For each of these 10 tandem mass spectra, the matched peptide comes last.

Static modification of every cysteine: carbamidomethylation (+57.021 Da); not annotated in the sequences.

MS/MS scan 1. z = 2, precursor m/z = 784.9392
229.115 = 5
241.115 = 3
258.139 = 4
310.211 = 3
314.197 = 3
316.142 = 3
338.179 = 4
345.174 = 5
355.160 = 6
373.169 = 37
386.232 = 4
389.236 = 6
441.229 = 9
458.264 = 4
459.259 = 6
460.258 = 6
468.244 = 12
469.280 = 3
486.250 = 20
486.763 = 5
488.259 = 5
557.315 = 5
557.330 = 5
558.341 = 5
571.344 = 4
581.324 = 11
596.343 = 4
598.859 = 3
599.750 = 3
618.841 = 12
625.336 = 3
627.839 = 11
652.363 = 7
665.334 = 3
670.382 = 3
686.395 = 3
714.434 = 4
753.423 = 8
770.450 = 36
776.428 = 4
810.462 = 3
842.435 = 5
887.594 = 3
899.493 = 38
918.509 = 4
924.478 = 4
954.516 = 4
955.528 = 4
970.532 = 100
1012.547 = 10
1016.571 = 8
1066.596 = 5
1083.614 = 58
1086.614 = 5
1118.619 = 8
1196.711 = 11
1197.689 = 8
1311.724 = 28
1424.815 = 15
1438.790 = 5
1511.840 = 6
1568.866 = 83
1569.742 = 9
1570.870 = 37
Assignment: GSIDILAEGRPALEK, 0.99
Modifications: none | Bond coverage: 10 of 14 | Protein: Phosphoribosylformylglycinamidine synthase (Pfas, Q5SUR0)
Fragment matches:
| m/z | ion |
|---|---|
| 345.174 | a4 |
| 355.160 | b4-H2O |
| 373.169 | b4 |
| 389.236 | y3 |
| 458.264 | a5 |
| 468.244 | b5-H2O |
| 486.250 | b5 |
| 557.330 | y5 |
| 581.324 | b6-H2O |
| 598.859 | y11(2+) |
| 652.363 | b7-H2O |
| 670.382 | b7 |
| 753.423 | y7-NH3 |
| 770.450 | y7 |
| 776.428 | precursor-NH3(2+) |
| 899.493 | y8 |
| 970.532 | y9 |
| 1012.547 | b10 |
| 1066.596 | y10-NH3 |
| 1083.614 | y10 |
| 1196.711 | y11 |
| 1311.724 | y12 |
| 1424.815 | y13 |
| 1511.840 | y14 |
| 1568.866 | precursor |

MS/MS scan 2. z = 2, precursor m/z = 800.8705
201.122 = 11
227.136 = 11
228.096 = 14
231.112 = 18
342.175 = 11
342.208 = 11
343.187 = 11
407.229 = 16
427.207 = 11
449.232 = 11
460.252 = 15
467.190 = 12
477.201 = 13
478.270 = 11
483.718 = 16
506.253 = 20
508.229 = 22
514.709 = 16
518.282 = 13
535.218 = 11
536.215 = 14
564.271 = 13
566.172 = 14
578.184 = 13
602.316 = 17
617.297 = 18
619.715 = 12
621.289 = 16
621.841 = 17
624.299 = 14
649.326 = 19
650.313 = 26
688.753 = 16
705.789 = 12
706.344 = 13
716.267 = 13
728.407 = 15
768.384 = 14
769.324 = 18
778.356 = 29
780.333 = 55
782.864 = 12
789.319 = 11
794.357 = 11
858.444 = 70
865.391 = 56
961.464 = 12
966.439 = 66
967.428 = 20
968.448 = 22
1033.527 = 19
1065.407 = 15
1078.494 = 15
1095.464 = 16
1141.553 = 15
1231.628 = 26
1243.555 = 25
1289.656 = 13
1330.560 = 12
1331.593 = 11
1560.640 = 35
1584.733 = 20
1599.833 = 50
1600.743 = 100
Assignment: ASLSFETSESSQEAK, 0.90
Modifications: none | Bond coverage: 5 of 14 | Protein: Inositol hexakisphosphate kinase 1 (Ip6k1, Q6PD10)
Fragment matches:
| m/z | ion |
|---|---|
| 201.122 | y2-NH3 |
| 483.718 | y9(2+) |
| 506.253 | b5 |
| 617.297 | b6-H2O |
| 649.326 | y6 |
| 778.356 | y7 |
| 865.391 | y8 |
| 966.439 | y9 |
| 1095.464 | y10 |

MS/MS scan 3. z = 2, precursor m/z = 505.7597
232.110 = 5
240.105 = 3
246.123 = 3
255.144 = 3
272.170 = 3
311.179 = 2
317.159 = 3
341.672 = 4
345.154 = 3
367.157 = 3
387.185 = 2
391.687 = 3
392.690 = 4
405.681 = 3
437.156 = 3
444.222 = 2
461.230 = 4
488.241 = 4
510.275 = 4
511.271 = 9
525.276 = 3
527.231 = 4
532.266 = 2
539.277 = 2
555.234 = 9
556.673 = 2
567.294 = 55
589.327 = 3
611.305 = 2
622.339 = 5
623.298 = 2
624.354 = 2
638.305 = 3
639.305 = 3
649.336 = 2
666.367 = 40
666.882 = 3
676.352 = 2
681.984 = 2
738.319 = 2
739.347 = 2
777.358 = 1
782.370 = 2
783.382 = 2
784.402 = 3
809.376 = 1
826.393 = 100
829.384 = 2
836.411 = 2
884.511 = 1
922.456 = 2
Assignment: AICVGHTPR, 0.99
Modifications: only the fixed ones | Bond coverage: 7 of 8 | Protein: Profilin-3 (Pfn3, Q9DAD6)
Fragment matches:
| m/z | ion |
|---|---|
| 255.144 | y2-NH3 |
| 272.170 | y2 |
| 317.159 | a3 |
| 345.154 | b3 |
| 444.222 | b4 |
| 461.230 | y8-H2O(2+) |
| 510.275 | y4 |
| 567.294 | y5 |
| 638.305 | b6 |
| 649.336 | y6-NH3 |
| 666.367 | y6 |
| 739.347 | b7 |
| 809.376 | y7-NH3 |
| 826.393 | y7 |
| 836.411 | b8 |
| 922.456 | y8-NH3 |

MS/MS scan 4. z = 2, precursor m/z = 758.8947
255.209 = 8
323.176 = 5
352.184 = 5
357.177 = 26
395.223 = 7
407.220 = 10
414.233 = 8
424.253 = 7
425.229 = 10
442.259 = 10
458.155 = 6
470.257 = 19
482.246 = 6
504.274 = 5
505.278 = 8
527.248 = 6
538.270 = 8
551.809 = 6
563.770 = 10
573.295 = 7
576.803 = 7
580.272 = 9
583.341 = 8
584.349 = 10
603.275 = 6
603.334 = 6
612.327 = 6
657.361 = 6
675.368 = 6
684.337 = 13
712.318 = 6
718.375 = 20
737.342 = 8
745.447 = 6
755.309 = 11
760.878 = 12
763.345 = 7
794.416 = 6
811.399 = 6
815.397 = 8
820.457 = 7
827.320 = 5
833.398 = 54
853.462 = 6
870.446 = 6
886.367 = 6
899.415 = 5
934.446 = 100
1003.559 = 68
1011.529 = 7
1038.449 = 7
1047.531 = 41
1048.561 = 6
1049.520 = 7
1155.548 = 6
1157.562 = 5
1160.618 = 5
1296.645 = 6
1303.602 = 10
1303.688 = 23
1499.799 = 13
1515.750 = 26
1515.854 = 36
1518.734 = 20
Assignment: LENLLTDDVEISR, 0.99
Modifications: none | Bond coverage: 6 of 12 | Protein: Dynein, axonemal, heavy chain 10 (Dnah10, D3YYQ8)
Fragment matches:
| m/z | ion |
|---|---|
| 357.177 | b3 |
| 470.257 | b4 |
| 504.274 | y4 |
| 583.341 | b5 |
| 718.375 | y6 |
| 815.397 | y7-H2O |
| 833.398 | y7 |
| 934.446 | y8 |
| 1047.531 | y9 |
| 1160.618 | y10 |

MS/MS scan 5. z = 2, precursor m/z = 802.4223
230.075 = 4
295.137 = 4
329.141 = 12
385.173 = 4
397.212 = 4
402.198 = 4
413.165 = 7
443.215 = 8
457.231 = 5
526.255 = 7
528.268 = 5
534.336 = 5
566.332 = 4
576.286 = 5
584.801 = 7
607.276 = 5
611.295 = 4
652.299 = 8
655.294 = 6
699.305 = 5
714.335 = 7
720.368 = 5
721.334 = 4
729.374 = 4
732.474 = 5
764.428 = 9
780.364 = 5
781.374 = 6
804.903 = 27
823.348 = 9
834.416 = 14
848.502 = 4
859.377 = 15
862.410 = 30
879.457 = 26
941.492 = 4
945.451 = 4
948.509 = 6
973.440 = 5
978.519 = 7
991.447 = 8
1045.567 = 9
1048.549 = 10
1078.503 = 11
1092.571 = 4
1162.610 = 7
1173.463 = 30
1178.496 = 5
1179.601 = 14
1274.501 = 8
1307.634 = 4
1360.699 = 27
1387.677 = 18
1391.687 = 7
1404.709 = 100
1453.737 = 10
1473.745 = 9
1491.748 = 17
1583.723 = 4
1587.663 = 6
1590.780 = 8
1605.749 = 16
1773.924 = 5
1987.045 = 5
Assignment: IVDDLTINLCNSVK, 0.90
Modifications: only the fixed ones | Bond coverage: 5 of 13 | Protein: Collagen alpha-1(XII) chain (Col12a1, Q60847)
Fragment matches:
| m/z | ion |
|---|---|
| 443.215 | b4 |
| 720.368 | y6 |
| 834.416 | y7 |
| 1048.549 | y9 |
| 1391.687 | y12 |

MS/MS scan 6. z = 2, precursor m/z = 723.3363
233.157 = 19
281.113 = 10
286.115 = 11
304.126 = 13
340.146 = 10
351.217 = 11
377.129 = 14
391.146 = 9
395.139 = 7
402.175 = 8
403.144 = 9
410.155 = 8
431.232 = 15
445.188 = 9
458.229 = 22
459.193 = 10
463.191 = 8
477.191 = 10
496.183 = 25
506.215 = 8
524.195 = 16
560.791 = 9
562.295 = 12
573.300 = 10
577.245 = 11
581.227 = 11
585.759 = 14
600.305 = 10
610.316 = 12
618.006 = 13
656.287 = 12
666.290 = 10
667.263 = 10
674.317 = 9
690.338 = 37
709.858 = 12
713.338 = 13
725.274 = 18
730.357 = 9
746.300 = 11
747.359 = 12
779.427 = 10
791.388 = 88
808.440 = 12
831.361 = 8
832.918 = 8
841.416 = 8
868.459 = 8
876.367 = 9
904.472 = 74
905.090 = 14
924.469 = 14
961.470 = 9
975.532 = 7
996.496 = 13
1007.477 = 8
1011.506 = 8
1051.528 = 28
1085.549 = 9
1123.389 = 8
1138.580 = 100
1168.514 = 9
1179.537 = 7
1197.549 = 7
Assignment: FCSFLTLTDDAR, 0.90
Modifications: only the fixed ones | Bond coverage: 5 of 11 | Protein: Fibrous sheath-interacting protein 2 (Fsip2, A2ARZ3)
Fragment matches:
| m/z | ion |
|---|---|
| 377.129 | b3-H2O |
| 395.139 | b3 |
| 403.144 | int TDDA |
| 524.195 | b4-H2O |
| 560.791 | y10-H2O(2+) |
| 690.338 | y6 |
| 791.388 | y7 |
| 904.472 | y8 |
| 1051.528 | y9 |
| 1138.580 | y10 |

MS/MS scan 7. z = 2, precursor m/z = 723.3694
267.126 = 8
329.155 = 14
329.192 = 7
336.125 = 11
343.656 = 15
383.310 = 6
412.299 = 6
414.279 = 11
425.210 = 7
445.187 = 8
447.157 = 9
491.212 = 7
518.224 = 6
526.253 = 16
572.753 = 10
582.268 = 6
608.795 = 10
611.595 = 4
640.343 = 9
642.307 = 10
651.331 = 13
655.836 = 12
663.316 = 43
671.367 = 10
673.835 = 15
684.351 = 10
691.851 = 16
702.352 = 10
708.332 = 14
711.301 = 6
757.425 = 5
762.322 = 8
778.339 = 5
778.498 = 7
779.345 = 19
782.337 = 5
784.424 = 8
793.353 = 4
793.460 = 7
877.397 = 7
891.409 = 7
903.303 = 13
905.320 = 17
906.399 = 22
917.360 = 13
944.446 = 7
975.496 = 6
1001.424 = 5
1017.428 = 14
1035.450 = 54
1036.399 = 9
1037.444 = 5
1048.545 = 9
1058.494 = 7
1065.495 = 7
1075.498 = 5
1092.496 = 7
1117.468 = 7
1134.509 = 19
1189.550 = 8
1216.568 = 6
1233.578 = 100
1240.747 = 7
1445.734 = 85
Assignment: VLVVEQDHTYSR, 0.99
Modifications: none | Bond coverage: 9 of 11 | Protein: FAD-dependent oxidoreductase domain-containing protein 1 (Foxred1, Q3TQB2)
Fragment matches:
| m/z | ion |
|---|---|
| 425.210 | y3 |
| 445.187 | y7-NH3(2+) |
| 518.224 | y8(2+) |
| 526.253 | y4 |
| 663.316 | y5 |
| 673.835 | y11(2+) |
| 778.339 | y6 |
| 906.399 | y7 |
| 1017.428 | y8-H2O |
| 1035.450 | y8 |
| 1134.509 | y9 |
| 1233.578 | y10 |
| 1445.734 | precursor |

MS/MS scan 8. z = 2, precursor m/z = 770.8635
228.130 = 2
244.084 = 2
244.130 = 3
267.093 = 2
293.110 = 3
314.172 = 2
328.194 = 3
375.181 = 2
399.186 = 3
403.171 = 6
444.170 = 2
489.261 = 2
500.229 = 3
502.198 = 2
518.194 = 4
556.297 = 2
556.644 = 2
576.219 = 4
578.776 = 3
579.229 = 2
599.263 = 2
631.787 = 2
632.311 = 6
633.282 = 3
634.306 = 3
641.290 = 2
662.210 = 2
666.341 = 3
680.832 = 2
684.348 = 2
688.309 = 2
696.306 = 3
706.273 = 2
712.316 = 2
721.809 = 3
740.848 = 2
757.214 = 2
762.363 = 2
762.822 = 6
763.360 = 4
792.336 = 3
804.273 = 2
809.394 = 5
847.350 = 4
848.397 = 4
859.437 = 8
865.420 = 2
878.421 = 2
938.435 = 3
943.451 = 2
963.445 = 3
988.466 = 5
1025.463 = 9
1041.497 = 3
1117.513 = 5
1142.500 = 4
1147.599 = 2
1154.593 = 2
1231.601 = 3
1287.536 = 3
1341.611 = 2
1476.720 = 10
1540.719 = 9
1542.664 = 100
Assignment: VPDSTYEM(ox)IGGLDK, 0.90
Modifications: oxidation on M8 | Bond coverage: 5 of 13 | Protein: 26S proteasome regulatory subunit 8 (Psmc5, P62196)
Fragment matches:
| m/z | ion |
|---|---|
| 244.130 | y2-H2O |
| 399.186 | b4 |
| 489.261 | y5 |
| 500.229 | b5 |
| 712.316 | y13-H2O(2+) |
| 762.363 | precursor-NH3(2+) |
| 792.336 | b7 |
| 878.421 | y8 |
| 1041.497 | y9 |

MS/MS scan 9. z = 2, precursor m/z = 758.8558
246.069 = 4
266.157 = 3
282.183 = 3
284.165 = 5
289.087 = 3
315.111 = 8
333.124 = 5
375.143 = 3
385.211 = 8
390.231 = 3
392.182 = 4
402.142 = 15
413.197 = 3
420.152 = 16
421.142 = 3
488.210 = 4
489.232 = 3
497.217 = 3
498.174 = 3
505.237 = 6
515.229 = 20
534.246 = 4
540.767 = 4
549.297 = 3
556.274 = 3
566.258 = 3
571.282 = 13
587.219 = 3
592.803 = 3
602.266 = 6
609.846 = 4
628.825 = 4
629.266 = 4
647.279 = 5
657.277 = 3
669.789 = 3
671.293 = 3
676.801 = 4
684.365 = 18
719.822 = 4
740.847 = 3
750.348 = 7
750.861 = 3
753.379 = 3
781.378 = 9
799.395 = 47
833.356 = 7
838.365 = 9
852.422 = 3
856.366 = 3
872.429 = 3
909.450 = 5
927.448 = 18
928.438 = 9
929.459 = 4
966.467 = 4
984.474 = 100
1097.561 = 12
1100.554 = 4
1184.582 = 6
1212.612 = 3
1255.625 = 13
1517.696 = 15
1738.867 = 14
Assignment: EAGM(ox)KKHEENEAK, 0.90
Modifications: oxidation on M4 | Bond coverage: 3 of 12 | Protein: Early endosome antigen 1 (Eea1, Q8BL66)
Fragment matches:
| m/z | ion |
|---|---|
| 515.229 | b5-H2O |
| 676.801 | b12-H2O(2+) |
| 750.348 | precursor-NH3(2+) |
| 781.378 | b7-NH3 |
| 838.365 | y7-H2O |
| 856.366 | y7 |
| 927.448 | b8 |
| 966.467 | y8-H2O |
| 984.474 | y8 |

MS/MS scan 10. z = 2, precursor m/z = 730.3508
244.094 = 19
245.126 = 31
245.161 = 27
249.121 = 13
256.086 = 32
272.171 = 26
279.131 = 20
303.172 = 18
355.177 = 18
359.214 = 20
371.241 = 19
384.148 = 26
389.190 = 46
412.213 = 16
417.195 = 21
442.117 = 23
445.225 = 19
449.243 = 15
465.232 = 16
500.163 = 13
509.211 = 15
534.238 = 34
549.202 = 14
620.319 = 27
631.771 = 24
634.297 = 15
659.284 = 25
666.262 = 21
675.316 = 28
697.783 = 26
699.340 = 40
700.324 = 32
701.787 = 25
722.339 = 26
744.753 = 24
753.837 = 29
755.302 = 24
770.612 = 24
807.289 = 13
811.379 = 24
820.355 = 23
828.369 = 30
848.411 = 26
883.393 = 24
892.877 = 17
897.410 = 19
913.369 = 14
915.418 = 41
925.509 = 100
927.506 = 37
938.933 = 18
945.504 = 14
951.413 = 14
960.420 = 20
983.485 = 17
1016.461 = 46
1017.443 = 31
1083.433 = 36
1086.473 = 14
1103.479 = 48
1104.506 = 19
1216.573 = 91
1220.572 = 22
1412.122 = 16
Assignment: DSASSSPSQLEVPR, 0.90
Modifications: none | Bond coverage: 4 of 13 | Protein: Phospholipid-transporting ATPase IK (Atp8b3, Q6UQ17)
Fragment matches:
| m/z | ion |
|---|---|
| 272.171 | y2 |
| 371.241 | y3 |
| 620.319 | y12-H2O(2+) |
| 925.509 | y8 |
| 960.420 | b10 |

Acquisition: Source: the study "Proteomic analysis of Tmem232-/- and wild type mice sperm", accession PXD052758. The sample was sourced from Mus musculus. Digestion: trypsin. Instrument: timsTOF Pro. The software merged each recognised isotope cluster into one peak at charge 1.